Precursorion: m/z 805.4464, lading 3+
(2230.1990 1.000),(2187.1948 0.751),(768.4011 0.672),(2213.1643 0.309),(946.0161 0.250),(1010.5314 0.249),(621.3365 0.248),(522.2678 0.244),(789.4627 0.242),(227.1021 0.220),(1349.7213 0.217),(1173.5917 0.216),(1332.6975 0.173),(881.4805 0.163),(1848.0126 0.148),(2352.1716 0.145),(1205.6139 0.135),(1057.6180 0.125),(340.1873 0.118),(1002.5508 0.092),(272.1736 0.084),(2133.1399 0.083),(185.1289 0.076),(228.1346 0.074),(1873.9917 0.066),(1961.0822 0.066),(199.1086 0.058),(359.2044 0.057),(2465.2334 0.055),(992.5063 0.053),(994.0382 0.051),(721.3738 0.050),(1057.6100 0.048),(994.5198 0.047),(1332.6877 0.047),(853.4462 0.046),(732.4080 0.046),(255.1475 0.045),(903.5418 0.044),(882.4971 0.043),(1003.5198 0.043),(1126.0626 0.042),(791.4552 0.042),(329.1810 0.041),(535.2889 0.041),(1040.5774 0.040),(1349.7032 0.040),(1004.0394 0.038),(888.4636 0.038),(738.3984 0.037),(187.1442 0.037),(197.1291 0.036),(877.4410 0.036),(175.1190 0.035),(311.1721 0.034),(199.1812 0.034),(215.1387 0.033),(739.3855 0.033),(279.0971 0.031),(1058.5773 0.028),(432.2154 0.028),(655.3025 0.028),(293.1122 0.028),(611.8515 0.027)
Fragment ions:
175.1190 y1 +R
272.1736 y2 +P
359.2044 y3 +S
522.2678 y4 +Y
621.3365 y5 +V
311.1721 y5++
768.4011 y6 +F
881.4805 y7 +I
1010.5314 y8 +E
1173.5917 y9 +Y
721.3738 y11++ +PK[Carbamyl]
946.0161 y15++
1002.5508 y16++ +L
2133.1399 y17 +E
2230.1990 y18 +P
185.1289 b2 +AI
255.1475 y2-NH3
1873.9917 y15-NH3
994.0382 y16-NH3++
1058.5773 y17-NH3++
2213.1643 y18-NH3
197.1291 internal PV
199.1086 internal PE-CO
227.1021 internal PE
293.1122 internal YE
340.1873 internal IPE
Top candidate: AIPELPRPVPK[Carbamyl]YEIFVYSPR
Reliability: probable, 90%
PTMs: carbamylation on K11
Theoretical neutral mass: 2413.3158 Da
Mass error: +0.6 ppm
Matched intensity: 59%
Protein: NAD-specific glutamate dehydrogenase (gdhB, Q9HZE0)
Protein's organism: Pseudomonas aeruginosa
Neutral mass: 2413.317 Da

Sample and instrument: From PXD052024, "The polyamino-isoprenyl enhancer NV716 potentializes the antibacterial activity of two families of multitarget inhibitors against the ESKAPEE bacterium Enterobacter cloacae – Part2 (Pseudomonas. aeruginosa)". Origin (species): Pseudomonas aeruginosa BWHPSA046. Sample details: strain: PAO1; material: total cell lysate; extract: streptavidin enrichment of desthiobiotin-clicked proteins. Proteins were subjected to digestion with trypsin. The data come from Q Exactive Plus. Fragment peaks have been charge-reduced to 1+ wherever their charge could be determined.